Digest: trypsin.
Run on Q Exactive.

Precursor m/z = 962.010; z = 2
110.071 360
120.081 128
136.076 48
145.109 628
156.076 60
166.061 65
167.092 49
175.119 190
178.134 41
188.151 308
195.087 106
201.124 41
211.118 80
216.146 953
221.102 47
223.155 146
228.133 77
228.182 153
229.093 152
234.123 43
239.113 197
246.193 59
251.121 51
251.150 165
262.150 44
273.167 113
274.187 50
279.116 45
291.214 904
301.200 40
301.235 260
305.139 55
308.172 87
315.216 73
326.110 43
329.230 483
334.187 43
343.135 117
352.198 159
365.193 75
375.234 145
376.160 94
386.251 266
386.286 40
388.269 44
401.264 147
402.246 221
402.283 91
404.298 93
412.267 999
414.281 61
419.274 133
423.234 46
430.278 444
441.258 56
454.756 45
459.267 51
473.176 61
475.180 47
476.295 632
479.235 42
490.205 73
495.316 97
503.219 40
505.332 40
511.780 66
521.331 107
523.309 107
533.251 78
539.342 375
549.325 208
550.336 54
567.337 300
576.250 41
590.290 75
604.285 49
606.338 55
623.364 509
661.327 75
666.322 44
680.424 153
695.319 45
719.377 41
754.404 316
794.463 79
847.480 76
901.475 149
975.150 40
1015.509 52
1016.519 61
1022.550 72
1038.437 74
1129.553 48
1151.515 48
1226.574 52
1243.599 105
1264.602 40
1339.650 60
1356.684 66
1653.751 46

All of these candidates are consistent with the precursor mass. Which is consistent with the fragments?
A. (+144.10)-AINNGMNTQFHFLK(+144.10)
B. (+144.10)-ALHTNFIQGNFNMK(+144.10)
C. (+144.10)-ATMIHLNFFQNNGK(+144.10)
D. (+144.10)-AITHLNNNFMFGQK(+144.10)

Option D: (+144.10)-AITHLNNNFMFGQK(+144.10). Matches (b and y ions) = 4 for A, 5 for B, 2 for C and 19 for D.

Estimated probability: 99%
Peak identities: H immonium at 110.071; F immonium at 120.081; tag ion at 145.109; a(1) at 188.151; TH-28 internal at 211.118; b(1) at 216.146; TH-18 internal at 221.102; HL-28 internal at 223.155; LN internal at 228.133; NN internal at 229.093; TH internal at 239.113; FM-28 internal at 251.121; HL internal at 251.150; y(1)-17 at 274.187; FM internal at 279.116; y(1) at 291.214; a(2) at 301.235; b(2) at 329.230; ITH-18 internal at 334.187; NNN internal at 343.135; ITH internal at 352.198; HLN internal at 365.193; NNF internal at 376.160; y(2)-18 at 401.264; y(2)-17 at 402.246; a(3) at 402.283; b(3)-18 at 412.267; y(2) at 419.274; b(3) at 430.278; b(7)^2 at 454.756; y(3)-17 at 459.267; y(3) at 476.295; HLNN internal at 479.235; NNNF internal at 490.205; b(8)^2 at 511.780; a(4) at 539.342; b(4)-18 at 549.325; b(4) at 567.337; y(4)-17 at 606.338; y(4) at 623.364; b(5) at 680.424; y(5) at 754.404; b(6) at 794.463; y(6) at 901.475; y(7) at 1015.509; y(7)+i at 1016.519; b(8) at 1022.550; y(8) at 1129.553; y(9)-17 at 1226.574; y(9) at 1243.599; y(10)-17 at 1339.650; y(10) at 1356.684